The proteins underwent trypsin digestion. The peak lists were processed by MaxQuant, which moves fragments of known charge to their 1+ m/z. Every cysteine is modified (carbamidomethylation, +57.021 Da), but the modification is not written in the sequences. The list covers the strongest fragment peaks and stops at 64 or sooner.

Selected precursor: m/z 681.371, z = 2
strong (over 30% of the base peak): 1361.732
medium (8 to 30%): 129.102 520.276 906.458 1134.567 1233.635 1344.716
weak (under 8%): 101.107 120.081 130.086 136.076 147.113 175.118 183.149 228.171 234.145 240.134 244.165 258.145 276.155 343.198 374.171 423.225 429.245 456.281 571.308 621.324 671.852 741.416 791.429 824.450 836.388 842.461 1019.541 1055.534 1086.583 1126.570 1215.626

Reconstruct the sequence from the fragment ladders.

With m/z 681.371 and charge 2+, the precursor has a neutral mass of 1360.727 Da.

In the y series, reading runs from the C-terminus and begins at water plus a proton (19.018):
y1 147.113: +128.095 = K
y2 276.155: +129.042 = E
y3 423.225: +147.070 = F
y4 520.276: +97.051 = P
y5 621.324: +101.048 = T
y7 791.429: +170.105 = a gap, perhaps A + V, or G + L/I
y8 906.458: +115.029 = D
y9 1019.541: +113.083 = L/I
y10 1134.567: +115.026 = D
y11 1233.635: +99.068 = V
Subtract the last y ion from the whole peptide (MH+): 128.10 = K

From the N-terminus, the b series, with one proton (1.007) as its origin:
b2 228.171: +227.164 = a gap, perhaps K + V
b3 343.198: +115.027 = D
b4 456.281: +113.083 = L/I
b5 571.308: +115.027 = D
b7 741.416: +170.108 = a gap, perhaps A + V, or G + L/I
b8 842.461: +101.045 = T
b10 1086.583: +244.122 = a gap, perhaps F + P, or L/I + M
b11 1215.626: +129.043 = E
Last b -> MH+ - H2O (whole peptide): 128.10 = K

These steps get as far as KVDLD<gap 170.108>TPFEK, leaving the gaps open. Any L could be I.

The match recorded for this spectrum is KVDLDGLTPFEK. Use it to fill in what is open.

170.108 Da is GL, whose residues add up to 170.106.
Peptide mass: 1360.724 Da (calculated).

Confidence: 0.99
Fragment annotation:
ion	m/z
y1	147.113
y2	276.155
y3	423.225
y4	520.276
y5	621.324
y7	791.429
y8	906.458
y9	1019.541
y10	1134.567
y11	1233.635
b2	228.171
b3	343.198
b4	456.281
b5	571.308
b7	741.416
b8	842.461
b10	1086.583
b11	1215.626
y1-18	129.102
y1-17	130.086
y2-18	258.145
b8-18	824.450
a1	101.107
p	1361.732
internal PFE	374.171
imm(F)	120.081